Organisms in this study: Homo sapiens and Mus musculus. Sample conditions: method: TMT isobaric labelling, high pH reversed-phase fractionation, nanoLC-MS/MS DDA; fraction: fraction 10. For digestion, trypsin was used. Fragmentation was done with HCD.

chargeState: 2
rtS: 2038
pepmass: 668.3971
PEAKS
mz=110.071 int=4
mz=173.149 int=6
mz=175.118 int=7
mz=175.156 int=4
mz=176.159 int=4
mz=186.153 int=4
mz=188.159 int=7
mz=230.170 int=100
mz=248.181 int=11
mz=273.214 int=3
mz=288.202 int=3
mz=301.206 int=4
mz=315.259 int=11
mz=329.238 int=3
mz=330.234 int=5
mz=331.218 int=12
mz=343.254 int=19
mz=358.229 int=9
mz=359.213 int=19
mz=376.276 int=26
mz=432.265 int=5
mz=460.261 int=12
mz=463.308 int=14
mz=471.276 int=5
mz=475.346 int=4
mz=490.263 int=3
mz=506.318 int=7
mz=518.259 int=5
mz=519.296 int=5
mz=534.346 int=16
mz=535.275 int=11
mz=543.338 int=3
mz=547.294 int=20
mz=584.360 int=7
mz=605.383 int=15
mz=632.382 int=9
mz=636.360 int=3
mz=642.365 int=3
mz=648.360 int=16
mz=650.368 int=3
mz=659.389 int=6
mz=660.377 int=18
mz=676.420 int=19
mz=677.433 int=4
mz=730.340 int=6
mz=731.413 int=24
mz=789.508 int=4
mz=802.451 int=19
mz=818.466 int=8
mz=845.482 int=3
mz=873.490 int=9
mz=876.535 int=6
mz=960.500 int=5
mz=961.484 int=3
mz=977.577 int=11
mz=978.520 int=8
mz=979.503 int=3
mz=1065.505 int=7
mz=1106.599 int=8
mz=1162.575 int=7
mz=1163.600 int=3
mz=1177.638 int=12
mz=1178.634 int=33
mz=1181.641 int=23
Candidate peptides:
1. (+229.16)-ETSLAAASK(+229.16) (0.99)
Modifications: a TMT 6/10/11-plex tag on the N-terminus and a TMT 6/10/11-plex tag on K9; Molecular formula: C52[13C]8H104N12[15N]2O19; Observed mass: 1334.780 Da; Residues the ladder does not order: none
Peaks accounted for: intact tag at 230.170; y1+ at 376.276; b5+ at 731.413; b3+ at 547.294; y5+ at 676.420; b6+ at 802.451; b1+ at 359.213; b4+ at 660.377; y3+ at 534.346; y4+ at 605.383; y2+ at 463.308; a1+ at 331.218; b2+ at 460.261; y8+ at 977.577; a4+ at 632.382; b7+ at 873.490; prec-H2O++ at 659.389; y7+ at 876.535; a2+ at 432.265; a3+ at 519.296; y6+ at 789.508; b4-H2O+ at 642.365